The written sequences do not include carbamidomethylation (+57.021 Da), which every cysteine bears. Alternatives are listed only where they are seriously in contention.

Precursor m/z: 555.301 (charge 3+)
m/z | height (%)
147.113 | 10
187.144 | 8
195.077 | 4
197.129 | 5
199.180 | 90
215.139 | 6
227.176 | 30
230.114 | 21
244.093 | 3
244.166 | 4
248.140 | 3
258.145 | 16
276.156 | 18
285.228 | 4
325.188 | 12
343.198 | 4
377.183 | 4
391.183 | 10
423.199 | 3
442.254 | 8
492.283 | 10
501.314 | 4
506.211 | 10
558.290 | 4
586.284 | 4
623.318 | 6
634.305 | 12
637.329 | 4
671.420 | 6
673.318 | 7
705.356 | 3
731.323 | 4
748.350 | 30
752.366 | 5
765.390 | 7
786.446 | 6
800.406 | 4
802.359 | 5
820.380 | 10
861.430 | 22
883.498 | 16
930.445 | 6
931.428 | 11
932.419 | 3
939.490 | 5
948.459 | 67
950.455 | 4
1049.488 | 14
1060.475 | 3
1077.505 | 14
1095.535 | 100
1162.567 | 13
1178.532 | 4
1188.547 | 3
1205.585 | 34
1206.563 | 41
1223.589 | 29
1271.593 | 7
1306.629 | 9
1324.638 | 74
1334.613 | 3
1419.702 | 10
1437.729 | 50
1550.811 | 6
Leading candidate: LIITQFSLNKDDEK (almost certain)
PTMs: none
Formula: C74H122N18O25
Calculated mass: 1662.8829 Da
Share of listed intensity explained: 78%
Cleavages seen: 13 of 13
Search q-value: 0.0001
Protein match: Uncharacterized protein (g.18179, A0A1B6FYU9)
Position in protein: 186-199
Peak assignments: y1+ 147.113, internal IT-CO 187.144, internal IT-H2O 197.129, a2+ 199.180, internal IT 215.139, b2+ 227.176, internal TQ 230.114, y2-H2O+ 258.145, y2+ 276.156, internal ITQ 343.198, internal TQF 377.183, y3+ 391.183, y4+ 506.211, y5+ 634.305, y6-NH3+ 731.323, y6+ 748.350, b7-NH3+ 786.446, y7+ 861.430, y8-H2O+ 930.445, y8-NH3+ 931.428, y8+ 948.459, y9+ 1095.535, y10-H2O+ 1205.585, y10-NH3+ 1206.563, y10+ 1223.589, y11-H2O+ 1306.629, y11+ 1324.638, y12-H2O+ 1419.702, y12+ 1437.729, y13+ 1550.811
Likely interfering peptide: LNPDGLAALAR, 2+, precursor 555.82. Ions: b3+ 325.188, y5+ 501.314, y7+ 671.420, y9+ 883.498

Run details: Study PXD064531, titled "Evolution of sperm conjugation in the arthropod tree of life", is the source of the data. The sample: organism: Cuerna striata; material: spermatostyles (pooled from several males); extract: SDS-PAGE gel slice, in-gel tryptic digest; fraction: gel slice 3. Proteins were subjected to digestion with trypsin. Spectrometer: Orbitrap Fusion Lumos.